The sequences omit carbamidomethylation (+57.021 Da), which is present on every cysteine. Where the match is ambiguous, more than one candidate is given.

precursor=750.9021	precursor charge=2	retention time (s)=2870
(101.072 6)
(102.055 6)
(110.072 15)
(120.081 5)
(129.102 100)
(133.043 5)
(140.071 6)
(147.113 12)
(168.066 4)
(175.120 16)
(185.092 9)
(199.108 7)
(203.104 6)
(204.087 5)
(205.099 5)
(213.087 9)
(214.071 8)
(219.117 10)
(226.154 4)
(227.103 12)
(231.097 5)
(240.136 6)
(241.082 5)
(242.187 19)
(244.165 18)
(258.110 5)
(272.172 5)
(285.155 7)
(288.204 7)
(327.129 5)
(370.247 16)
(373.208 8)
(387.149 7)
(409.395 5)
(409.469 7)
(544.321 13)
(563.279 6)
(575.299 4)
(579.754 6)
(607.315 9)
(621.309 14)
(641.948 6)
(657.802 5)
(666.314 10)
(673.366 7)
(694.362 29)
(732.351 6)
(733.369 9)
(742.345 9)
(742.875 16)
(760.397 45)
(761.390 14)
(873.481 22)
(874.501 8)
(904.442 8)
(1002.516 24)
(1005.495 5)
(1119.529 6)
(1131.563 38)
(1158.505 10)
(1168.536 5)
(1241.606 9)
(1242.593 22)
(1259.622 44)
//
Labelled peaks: y1 +R at 175.120, y2 +L at 288.204, y4 +QQ at 544.321, y5 +E at 673.366, y6 +S at 760.397, y7 +I at 873.481, y8 +E at 1002.516, y9 +E at 1131.563, y10 +Q at 1259.622, y11++ +K at 694.362, b2 +IK at 242.187, b3 +Q at 370.247, b10++ at 607.315, y10-H2O at 1241.606, y10-NH3 at 1242.593, y10-H2O++ at 621.309, internal QE at 258.110, internal QEE at 387.149, Imm-Q at 101.072, Imm-E at 102.055
Likeliest peptide: IKQEEISEQQLR
Estimated confidence: 0.99
Modifications: none; Formula: C63H109N19O23; Mass error: -3.1 ppm; Matched intensity: 45%; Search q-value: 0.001; From protein: Dynein associated protein domain-containing protein (DPMN_098472, A0A9D4LER7); Location: 334-345; Residues whose order the peaks leave open: none

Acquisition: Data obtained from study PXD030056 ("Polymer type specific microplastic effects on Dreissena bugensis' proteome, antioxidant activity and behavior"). Organism of origin: Dreissena rostriformis bugensis. Recorded for this sample: material: digestive gland. The protein sample was treated with trypsin for digestion. Data acquired on Q Exactive HF-X.